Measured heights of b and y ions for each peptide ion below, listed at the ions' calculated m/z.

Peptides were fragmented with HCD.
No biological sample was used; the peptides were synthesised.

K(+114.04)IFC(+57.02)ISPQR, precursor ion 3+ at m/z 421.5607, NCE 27
175.119[11.0] "y1+"
200.619[12.0] "y3++"
244.135[6.0] "y4++"
252.152[2.0] "b3++"
303.178[5.0] "y2+"
332.168[4.0] "b4++"
356.229[10.0] "b2+"
380.692[1.0] "y6++"
400.230[100.0] "y3+"
432.226[8.0] "b6++"
487.262[65.0] "y4+"
503.298[14.0] "b3+"
600.346[17.0] "y5+"
663.328[34.0] "b4+"
760.377[7.0] "y6+"
776.412[8.0] "b5+"
907.445[1.0] "y7+"

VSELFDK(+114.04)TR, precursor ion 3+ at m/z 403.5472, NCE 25
175.119[14.0] "y1+"
187.108[33.0] "b2+"
259.656[6.0] "y3++"
276.167[54.0] "y2+"
316.150[18.0] "b3+"
317.169[9.0] "y4++"
390.704[37.0] "y5++"
429.234[13.0] "b4+"
447.246[58.0] "y6++"
511.767[8.0] "y7++"
517.761[3.0] "b8++"
518.305[44.0] "y3+"
555.283[40.0] "y8++"
576.303[16.0] "b5+"
633.331[100.0] "y4+"
780.400[98.0] "y5+"
893.484[38.0] "y6+"

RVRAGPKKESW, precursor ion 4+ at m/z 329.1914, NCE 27
205.097[24.0] "y1+"
206.643[9.0] "b3++"
242.161[4.0] "b4++"
255.833[11.0] "b7+++"
270.672[80.0] "b5++"
292.129[10.0] "y2+"
298.531[36.0] "b8+++"
319.198[28.0] "b6++"
341.545[73.0] "b9+++"
370.556[100.0] "b10+++"
383.246[75.0] "b7++"
447.293[49.0] "b8++"
511.815[19.0] "b9++"
549.267[14.0] "y4+"

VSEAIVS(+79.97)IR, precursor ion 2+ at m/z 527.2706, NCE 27
175.119[35.0] "y1+"
187.108[77.0] "b2+"
288.203[29.0] "y2+"
316.150[26.0] "b3+"
334.181[6.0] "y5++"
387.187[64.0] "b4+"
434.220[6.0] "y7++"
455.201[53.0] "y3+"
500.271[20.0] "b5+"
554.270[65.0] "y4+"
667.354[71.0] "y5+"
738.391[100.0] "y6+"
867.434[48.0] "y7+"
954.466[82.0] "y8+"

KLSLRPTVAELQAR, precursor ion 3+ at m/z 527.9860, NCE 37
175.119[10.0] "y1+"
242.186[2.0] "b2+"
246.156[2.0] "y2+"
374.215[4.0] "y3+"
487.299[12.0] "y4+"
492.777[3.0] "y9++"
548.330[1.0] "b10++"
570.828[3.0] "y10++"
616.341[6.0] "y5+"
627.370[6.0] "y11++"
670.886[100.0] "y12++"
687.378[10.0] "y6+"
727.428[96.0] "y13++"
786.447[3.0] "y7+"
887.495[1.0] "y8+"
984.547[17.0] "y9+"
1095.652[1.0] "b10+"

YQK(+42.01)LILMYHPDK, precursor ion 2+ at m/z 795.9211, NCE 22
292.129[45.0] "b2+"
359.193[69.0] "y3+"
462.235[82.0] "b3+"
496.251[34.0] "y4+"
575.319[57.0] "b4+"
650.360[51.0] "y10++"
659.315[43.0] "y5+"
688.403[68.0] "b5+"
714.389[32.0] "y11++"
790.355[63.0] "y6+"
801.487[30.0] "b6+"
903.439[100.0] "y7+"
932.527[10.0] "b7+"
1016.523[86.0] "y8+"
1129.607[63.0] "y9+"
1232.650[57.0] "b9+"
1299.713[82.0] "y10+"

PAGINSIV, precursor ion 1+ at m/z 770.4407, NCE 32
169.097[21.0] "b2+"
226.119[100.0] "b3+"
339.203[64.0] "b4+"
453.246[47.0] "b5+"
540.278[47.0] "b6+"
653.362[24.0] "b7+"
673.388[4.0] "y7+"